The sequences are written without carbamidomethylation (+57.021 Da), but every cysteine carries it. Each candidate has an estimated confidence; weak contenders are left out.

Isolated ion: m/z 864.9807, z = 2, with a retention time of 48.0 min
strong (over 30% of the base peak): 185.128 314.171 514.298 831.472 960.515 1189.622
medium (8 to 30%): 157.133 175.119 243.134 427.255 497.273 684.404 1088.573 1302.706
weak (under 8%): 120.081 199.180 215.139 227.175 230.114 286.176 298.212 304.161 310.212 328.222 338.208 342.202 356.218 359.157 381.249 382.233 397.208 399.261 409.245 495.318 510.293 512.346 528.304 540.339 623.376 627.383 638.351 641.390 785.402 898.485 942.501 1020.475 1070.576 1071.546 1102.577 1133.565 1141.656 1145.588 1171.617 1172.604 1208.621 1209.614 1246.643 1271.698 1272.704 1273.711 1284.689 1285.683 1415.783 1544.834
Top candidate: ALELLTQEFGIPIER
Certainty: 99%
PTMs: none
Precursor error: +0.6 ppm
Bonds covered: 12 of 14
Measured neutral mass: 1727.947 Da
Order not shown by the fragments: A1-L2, P12-I13
Peak assignments: 120.081 is imm F, 157.133 is a2, 175.119 is y1, 185.128 is b2, 199.180 is int. LL-28, 215.139 is int. LT, 227.175 is int. LL, 230.114 is int. TQ, 243.134 is int. LE, 286.176 is a3, 304.161 is y2, 310.212 is int. LLT-18, 314.171 is b3, 328.222 is int. LLT, 338.208 is int. LEL-18, 356.218 is int. LEL, 359.157 is int. TQE, 381.249 is int. GIPI, 399.261 is a4, 409.245 is b4-18, 427.255 is b4, 497.273 is y4-17, 512.346 is a5, 514.298 is y4, 540.339 is b5, 623.376 is b6-18, 627.383 is y5, 641.390 is b6, 684.404 is y6, 831.472 is y7, 898.485 is b8, 942.501 is y8-18, 960.515 is y8, 1071.546 is y9-17, 1088.573 is y9, 1102.577 is b10, 1171.617 is y10-18, 1172.604 is y10-17, 1189.622 is y10, 1284.689 is y11-18, 1285.683 is y11-17, 1302.706 is y11, 1415.783 is y12, 1544.834 is y13

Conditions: Sampled organism(s): Homo sapiens. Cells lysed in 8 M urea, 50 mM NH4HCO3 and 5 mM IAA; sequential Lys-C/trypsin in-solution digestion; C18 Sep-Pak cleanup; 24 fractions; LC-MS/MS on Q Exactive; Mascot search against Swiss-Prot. Frag. method: HCD.